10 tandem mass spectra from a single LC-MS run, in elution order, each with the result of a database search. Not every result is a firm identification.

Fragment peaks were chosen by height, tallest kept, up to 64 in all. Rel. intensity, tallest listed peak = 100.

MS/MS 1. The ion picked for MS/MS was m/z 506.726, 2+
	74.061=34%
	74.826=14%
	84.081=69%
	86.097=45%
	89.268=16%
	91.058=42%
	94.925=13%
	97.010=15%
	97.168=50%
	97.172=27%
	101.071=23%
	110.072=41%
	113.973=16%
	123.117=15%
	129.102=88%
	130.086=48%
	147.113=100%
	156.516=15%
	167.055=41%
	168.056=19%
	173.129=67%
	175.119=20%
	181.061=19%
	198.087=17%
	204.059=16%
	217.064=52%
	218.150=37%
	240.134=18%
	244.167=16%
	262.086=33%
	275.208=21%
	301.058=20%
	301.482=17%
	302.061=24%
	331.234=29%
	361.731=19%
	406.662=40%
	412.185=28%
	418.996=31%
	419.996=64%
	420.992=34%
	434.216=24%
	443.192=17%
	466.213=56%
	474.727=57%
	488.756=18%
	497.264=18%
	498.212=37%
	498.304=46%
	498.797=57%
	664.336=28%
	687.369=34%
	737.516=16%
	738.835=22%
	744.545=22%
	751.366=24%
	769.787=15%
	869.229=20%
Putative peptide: M[Oxidation]NSM[Oxidation]ADLAK
Confidence: very likely, 85%
Alternative assignments: anything else - long shot, 15%
Calculated monoisotopic mass: 1011.4365 Da
Matched peaks:
	74.061=34% "n/a"
	74.826=14% "n/a"
	84.081=69% "immonium K-NH3"
	86.097=45% "immonium L/I"
	89.268=16% "n/a"
	91.058=42% "n/a"
	94.925=13% "n/a"
	97.010=15% "n/a"
	97.168=50% "n/a"
	97.172=27% "n/a"
	101.071=23% "n/a"
	110.072=41% "n/a"
	113.973=16% "n/a"
	123.117=15% "n/a"
	129.102=88% "y1-H2O+"
	130.086=48% "y1-NH3+"
	147.113=100% "y1+"
	156.516=15% "n/a"
	167.055=41% "n/a"
	168.056=19% "n/a"
	173.129=67% "n/a"
	175.119=20% "n/a"
	181.061=19% "n/a"
	198.087=17% "b2-CH4SO+"
	204.059=16% "n/a"
	217.064=52% "n/a"
	218.150=37% "y2+"
	240.134=18% "n/a"
	244.167=16% "n/a"
	262.086=33% "b2+"
	275.208=21% "n/a"
	301.058=20% "n/a"
	301.482=17% "n/a"
	302.061=24% "n/a"
	331.234=29% "y3+"
	361.731=19% "n/a"
	406.662=40% "n/a"
	412.185=28% "n/a"
	418.996=31% "n/a"
	419.996=64% "n/a"
	420.992=34% "n/a"
	434.216=24% "n/a"
	443.192=17% "n/a"
	466.213=56% "n/a"
	474.727=57% "p-CH4SO++"
	488.756=18% "n/a"
	497.264=18% "n/a"
	498.212=37% "p-NH3++"
	498.304=46% "n/a"
	498.797=57% "n/a"
	664.336=28% "y6+"
	687.369=34% "y7-CH4SO+"
	737.516=16% "n/a"
	738.835=22% "n/a"
	744.545=22% "n/a"
	751.366=24% "y7+"
	769.787=15% "n/a"
	869.229=20% "n/a"

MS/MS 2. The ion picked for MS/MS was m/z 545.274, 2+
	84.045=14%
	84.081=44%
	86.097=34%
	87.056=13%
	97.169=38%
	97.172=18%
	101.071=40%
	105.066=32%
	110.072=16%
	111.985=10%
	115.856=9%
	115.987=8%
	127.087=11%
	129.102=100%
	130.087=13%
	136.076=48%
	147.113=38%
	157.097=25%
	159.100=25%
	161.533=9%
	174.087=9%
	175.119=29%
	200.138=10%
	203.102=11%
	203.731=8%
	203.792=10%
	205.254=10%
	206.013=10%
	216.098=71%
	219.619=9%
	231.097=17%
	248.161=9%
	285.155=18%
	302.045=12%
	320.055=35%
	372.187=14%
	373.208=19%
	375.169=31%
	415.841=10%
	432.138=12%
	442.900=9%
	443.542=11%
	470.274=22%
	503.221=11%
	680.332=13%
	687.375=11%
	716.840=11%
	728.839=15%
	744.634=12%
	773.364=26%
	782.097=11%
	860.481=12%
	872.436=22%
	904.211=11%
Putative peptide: no confident match

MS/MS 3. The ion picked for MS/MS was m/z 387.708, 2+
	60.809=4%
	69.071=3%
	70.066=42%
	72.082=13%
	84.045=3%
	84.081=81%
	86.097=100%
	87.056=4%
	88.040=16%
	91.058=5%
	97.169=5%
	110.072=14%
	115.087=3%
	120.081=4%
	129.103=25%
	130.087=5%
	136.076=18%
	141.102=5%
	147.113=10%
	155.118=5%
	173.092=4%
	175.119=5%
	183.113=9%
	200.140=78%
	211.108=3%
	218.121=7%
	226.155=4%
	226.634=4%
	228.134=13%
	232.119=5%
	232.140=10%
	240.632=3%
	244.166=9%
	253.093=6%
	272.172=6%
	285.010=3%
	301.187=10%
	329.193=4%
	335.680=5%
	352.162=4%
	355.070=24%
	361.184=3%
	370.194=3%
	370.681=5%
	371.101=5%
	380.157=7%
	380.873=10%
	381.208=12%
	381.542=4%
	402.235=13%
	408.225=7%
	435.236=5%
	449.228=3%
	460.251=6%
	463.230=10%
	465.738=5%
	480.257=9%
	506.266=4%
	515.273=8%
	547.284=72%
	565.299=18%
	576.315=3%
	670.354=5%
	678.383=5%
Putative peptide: NISVEGR
Confidence: likely, 80%
Alternative assignments: anything else - long shot, 20%
Matched peaks:
	60.809=4% "n/a"
	69.071=3% "n/a"
	70.066=42% "n/a"
	72.082=13% "immonium V"
	84.045=3% "immonium E-H2O"
	84.081=81% "n/a"
	86.097=100% "immonium L/I"
	87.056=4% "a1+"
	88.040=16% "n/a"
	91.058=5% "n/a"
	97.169=5% "n/a"
	110.072=14% "n/a"
	115.087=3% "n/a"
	120.081=4% "n/a"
	129.103=25% "n/a"
	130.087=5% "n/a"
	136.076=18% "n/a"
	141.102=5% "n/a"
	147.113=10% "n/a"
	155.118=5% "n/a"
	173.092=4% "n/a"
	175.119=5% "y1+"
	183.113=9% "n/a"
	200.140=78% "a2+"
	211.108=3% "b2-NH3+"
	218.121=7% "n/a"
	226.155=4% "n/a"
	226.634=4% "n/a"
	228.134=13% "b2+"
	232.119=5% "n/a"
	232.140=10% "y2+"
	240.632=3% "n/a"
	244.166=9% "n/a"
	253.093=6% "n/a"
	272.172=6% "n/a"
	285.010=3% "n/a"
	301.187=10% "n/a"
	329.193=4% "n/a"
	335.680=5% "n/a"
	352.162=4% "n/a"
	355.070=24% "n/a"
	361.184=3% "y3+"
	370.194=3% "n/a"
	370.681=5% "n/a"
	371.101=5% "n/a"
	380.157=7% "n/a"
	380.873=10% "n/a"
	381.208=12% "n/a"
	381.542=4% "n/a"
	402.235=13% "n/a"
	408.225=7% "n/a"
	435.236=5% "n/a"
	449.228=3% "n/a"
	460.251=6% "y4+"
	463.230=10% "n/a"
	465.738=5% "n/a"
	480.257=9% "n/a"
	506.266=4% "n/a"
	515.273=8% "n/a"
	547.284=72% "y5+"
	565.299=18% "n/a"
	576.315=3% "n/a"
	670.354=5% "n/a"
	678.383=5% "n/a"
Looks chimeric with: KVDHIYTGPK, 3+, precursor 386.55. Ions: 147.113 (y1+), 244.166 (y2+), 301.187 (y3+), 402.235 (y4+), 480.257 (b4+), 565.299 (y5+), 678.383 (y6+)

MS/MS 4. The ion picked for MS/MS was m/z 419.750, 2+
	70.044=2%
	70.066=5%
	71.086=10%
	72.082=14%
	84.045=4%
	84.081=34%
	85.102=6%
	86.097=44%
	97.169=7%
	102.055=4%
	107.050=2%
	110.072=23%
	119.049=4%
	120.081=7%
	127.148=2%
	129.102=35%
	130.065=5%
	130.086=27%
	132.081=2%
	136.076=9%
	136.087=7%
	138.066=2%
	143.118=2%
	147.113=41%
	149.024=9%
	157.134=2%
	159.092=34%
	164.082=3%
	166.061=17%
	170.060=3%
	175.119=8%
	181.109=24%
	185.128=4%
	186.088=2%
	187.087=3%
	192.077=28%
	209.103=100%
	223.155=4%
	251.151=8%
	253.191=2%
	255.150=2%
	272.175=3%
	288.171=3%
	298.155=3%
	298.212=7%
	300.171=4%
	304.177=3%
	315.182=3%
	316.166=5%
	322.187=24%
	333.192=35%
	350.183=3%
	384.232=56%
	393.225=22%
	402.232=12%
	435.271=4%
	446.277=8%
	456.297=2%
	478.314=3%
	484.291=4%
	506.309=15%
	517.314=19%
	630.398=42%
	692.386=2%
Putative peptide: AHIRVDK
Confidence: toss-up, 45%
Alternative assignments: anything else - toss-up, 55%
Matched peaks:
	70.044=2% "n/a"
	70.066=5% "n/a"
	71.086=10% "n/a"
	72.082=14% "immonium V"
	84.045=4% "n/a"
	84.081=34% "immonium K-NH3"
	85.102=6% "n/a"
	86.097=44% "immonium L/I"
	97.169=7% "n/a"
	102.055=4% "n/a"
	107.050=2% "n/a"
	110.072=23% "immonium H"
	119.049=4% "n/a"
	120.081=7% "n/a"
	127.148=2% "n/a"
	129.102=35% "y1-H2O+"
	130.065=5% "n/a"
	130.086=27% "y1-NH3+"
	132.081=2% "n/a"
	136.076=9% "n/a"
	136.087=7% "n/a"
	138.066=2% "n/a"
	143.118=2% "n/a"
	147.113=41% "y1+"
	149.024=9% "n/a"
	157.134=2% "n/a"
	159.092=34% "n/a"
	164.082=3% "n/a"
	166.061=17% "n/a"
	170.060=3% "n/a"
	175.119=8% "n/a"
	181.109=24% "a2+"
	185.128=4% "n/a"
	186.088=2% "n/a"
	187.087=3% "n/a"
	192.077=28% "n/a"
	209.103=100% "b2+"
	223.155=4% "internal HI-CO"
	251.151=8% "internal HI"
	253.191=2% "n/a"
	255.150=2% "n/a"
	272.175=3% "n/a"
	288.171=3% "n/a"
	298.155=3% "n/a"
	298.212=7% "n/a"
	300.171=4% "n/a"
	304.177=3% "b3-H2O+"
	315.182=3% "n/a"
	316.166=5% "n/a"
	322.187=24% "b3+"
	333.192=35% "n/a"
	350.183=3% "n/a"
	384.232=56% "y6++"
	393.225=22% "n/a"
	402.232=12% "n/a"
	435.271=4% "n/a"
	446.277=8% "n/a"
	456.297=2% "n/a"
	478.314=3% "n/a"
	484.291=4% "internal IRVD"
	506.309=15% "n/a"
	517.314=19% "y4+"
	630.398=42% "y5+"
	692.386=2% "b6+"

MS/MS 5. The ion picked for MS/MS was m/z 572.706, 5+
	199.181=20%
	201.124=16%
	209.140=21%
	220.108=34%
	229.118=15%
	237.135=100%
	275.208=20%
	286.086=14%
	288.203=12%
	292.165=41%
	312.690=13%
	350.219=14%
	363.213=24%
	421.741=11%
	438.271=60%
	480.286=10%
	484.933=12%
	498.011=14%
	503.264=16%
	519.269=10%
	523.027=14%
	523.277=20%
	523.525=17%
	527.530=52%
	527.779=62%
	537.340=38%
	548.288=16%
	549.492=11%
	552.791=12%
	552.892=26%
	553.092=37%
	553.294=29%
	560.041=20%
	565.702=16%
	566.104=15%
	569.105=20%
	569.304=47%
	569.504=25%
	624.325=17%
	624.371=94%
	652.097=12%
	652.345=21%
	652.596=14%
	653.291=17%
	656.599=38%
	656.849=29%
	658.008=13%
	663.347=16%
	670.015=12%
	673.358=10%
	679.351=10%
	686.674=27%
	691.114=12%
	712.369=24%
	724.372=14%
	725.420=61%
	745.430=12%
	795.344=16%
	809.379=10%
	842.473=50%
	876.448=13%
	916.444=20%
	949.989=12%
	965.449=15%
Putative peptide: none found

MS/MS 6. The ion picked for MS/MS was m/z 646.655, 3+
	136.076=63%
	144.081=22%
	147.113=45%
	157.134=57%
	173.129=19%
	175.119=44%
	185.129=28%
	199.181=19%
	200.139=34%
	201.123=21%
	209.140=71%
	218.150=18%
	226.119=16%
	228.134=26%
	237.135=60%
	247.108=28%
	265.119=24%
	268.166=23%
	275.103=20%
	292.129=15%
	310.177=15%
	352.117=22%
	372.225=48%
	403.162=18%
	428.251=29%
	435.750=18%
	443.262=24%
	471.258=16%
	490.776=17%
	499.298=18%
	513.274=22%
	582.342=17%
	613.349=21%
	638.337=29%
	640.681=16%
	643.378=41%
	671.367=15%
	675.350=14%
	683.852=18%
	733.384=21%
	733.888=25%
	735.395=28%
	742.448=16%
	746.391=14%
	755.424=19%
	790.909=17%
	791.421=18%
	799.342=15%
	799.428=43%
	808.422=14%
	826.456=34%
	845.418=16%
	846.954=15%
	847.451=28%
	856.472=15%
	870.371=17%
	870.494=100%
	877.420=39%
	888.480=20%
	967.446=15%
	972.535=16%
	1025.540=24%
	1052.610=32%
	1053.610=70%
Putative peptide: no peptide assigned

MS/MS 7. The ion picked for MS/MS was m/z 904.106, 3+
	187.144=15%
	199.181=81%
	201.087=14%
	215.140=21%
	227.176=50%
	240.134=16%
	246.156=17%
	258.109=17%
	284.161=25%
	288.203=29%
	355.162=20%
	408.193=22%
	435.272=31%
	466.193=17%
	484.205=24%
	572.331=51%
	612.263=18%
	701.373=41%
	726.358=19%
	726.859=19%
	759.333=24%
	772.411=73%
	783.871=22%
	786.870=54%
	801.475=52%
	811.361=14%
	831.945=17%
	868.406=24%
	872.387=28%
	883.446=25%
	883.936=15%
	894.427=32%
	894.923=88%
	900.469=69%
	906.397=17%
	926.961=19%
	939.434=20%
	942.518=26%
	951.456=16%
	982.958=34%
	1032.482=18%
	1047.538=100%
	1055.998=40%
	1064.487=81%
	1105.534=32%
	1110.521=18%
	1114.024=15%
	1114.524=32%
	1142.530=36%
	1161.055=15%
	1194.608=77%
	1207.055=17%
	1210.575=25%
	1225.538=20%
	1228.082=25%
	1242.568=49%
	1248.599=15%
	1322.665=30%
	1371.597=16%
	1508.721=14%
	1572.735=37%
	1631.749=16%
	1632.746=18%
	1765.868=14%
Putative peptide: LIAEGVYSAAYPLHDGEITETGTM[Oxidation]R
Confidence: near certain, 99%
Calculated monoisotopic mass: 2709.2956 Da
Matched peaks:
	187.144=15% "n/a"
	199.181=81% "a2+"
	201.087=14% "n/a"
	215.140=21% "n/a"
	227.176=50% "b2+"
	240.134=16% "n/a"
	246.156=17% "n/a"
	258.109=17% "internal AEG"
	284.161=25% "n/a"
	288.203=29% "n/a"
	355.162=20% "n/a"
	408.193=22% "n/a"
	435.272=31% "n/a"
	466.193=17% "n/a"
	484.205=24% "n/a"
	572.331=51% "n/a"
	612.263=18% "n/a"
	701.373=41% "n/a"
	726.358=19% "n/a"
	726.859=19% "n/a"
	759.333=24% "n/a"
	772.411=73% "n/a"
	783.871=22% "n/a"
	786.870=54% "y14++"
	801.475=52% "n/a"
	811.361=14% "y7+"
	831.945=17% "n/a"
	868.406=24% "y15++"
	872.387=28% "n/a"
	883.446=25% "n/a"
	883.936=15% "n/a"
	894.427=32% "n/a"
	894.923=88% "y16-H2O++"
	900.469=69% "n/a"
	906.397=17% "n/a"
	926.961=19% "n/a"
	939.434=20% "y17++"
	942.518=26% "n/a"
	951.456=16% "n/a"
	982.958=34% "y18++"
	1032.482=18% "y19-CH4SO++"
	1047.538=100% "n/a"
	1055.998=40% "n/a"
	1064.487=81% "y19++"
	1105.534=32% "n/a"
	1110.521=18% "y10+"
	1114.024=15% "y20++"
	1114.524=32% "y20++ 13C"
	1142.530=36% "y21++"
	1161.055=15% "n/a"
	1194.608=77% "n/a"
	1207.055=17% "y22++"
	1210.575=25% "y23-CH4SO++"
	1225.538=20% "y11+"
	1228.082=25% "n/a"
	1242.568=49% "y23++"
	1248.599=15% "n/a"
	1322.665=30% "n/a"
	1371.597=16% "n/a"
	1508.721=14% "n/a"
	1572.735=37% "y14+"
	1631.749=16% "n/a"
	1632.746=18% "n/a"
	1765.868=14% "n/a"

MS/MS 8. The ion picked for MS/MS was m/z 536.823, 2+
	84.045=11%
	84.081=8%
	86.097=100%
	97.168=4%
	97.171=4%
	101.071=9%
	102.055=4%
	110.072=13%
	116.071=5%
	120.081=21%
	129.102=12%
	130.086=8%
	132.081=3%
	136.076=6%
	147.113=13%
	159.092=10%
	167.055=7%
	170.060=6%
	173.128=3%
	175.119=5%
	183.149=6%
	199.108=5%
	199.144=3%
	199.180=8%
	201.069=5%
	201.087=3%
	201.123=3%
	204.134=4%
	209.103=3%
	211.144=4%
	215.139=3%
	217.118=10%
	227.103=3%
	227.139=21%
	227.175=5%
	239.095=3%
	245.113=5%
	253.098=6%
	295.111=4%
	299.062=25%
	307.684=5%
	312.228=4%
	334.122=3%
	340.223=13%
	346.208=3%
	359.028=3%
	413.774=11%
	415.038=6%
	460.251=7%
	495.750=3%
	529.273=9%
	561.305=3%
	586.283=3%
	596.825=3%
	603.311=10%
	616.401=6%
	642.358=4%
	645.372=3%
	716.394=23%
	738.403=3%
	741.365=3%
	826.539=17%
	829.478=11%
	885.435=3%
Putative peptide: none found

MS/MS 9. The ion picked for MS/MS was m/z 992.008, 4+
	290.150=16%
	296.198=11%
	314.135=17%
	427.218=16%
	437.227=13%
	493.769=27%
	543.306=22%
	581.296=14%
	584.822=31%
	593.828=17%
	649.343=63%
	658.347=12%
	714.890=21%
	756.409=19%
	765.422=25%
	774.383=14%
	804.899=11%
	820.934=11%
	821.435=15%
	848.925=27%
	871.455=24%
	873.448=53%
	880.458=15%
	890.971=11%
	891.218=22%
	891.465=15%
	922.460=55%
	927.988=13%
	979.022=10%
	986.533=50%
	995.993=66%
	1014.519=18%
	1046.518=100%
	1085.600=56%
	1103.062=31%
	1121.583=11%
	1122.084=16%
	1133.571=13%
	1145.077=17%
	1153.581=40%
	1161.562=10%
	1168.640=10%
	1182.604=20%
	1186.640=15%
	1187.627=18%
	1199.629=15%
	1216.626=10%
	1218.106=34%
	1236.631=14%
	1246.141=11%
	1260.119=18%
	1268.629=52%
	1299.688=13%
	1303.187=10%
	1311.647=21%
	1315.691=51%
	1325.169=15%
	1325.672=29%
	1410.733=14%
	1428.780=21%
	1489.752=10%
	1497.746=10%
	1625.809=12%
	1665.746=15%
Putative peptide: no confident match

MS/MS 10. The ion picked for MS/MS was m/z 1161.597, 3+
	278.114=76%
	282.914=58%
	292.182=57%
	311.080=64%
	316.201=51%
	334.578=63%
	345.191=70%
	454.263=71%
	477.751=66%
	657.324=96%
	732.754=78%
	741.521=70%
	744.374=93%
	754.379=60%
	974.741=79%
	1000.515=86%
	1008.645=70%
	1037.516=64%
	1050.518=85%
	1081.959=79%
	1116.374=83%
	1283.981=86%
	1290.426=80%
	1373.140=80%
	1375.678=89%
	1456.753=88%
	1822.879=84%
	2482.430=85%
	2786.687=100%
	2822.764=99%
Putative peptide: no peptide assigned

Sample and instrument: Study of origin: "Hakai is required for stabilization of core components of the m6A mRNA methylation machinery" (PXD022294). The specimen is from Drosophila melanogaster. Recorded for this sample: strain: S2R+; material: cells; genotype: control knockdown (lacZ dsRNA). enzyme=trypsin. The fragmentation method was HCD, and the measurements were made on Q Exactive Plus.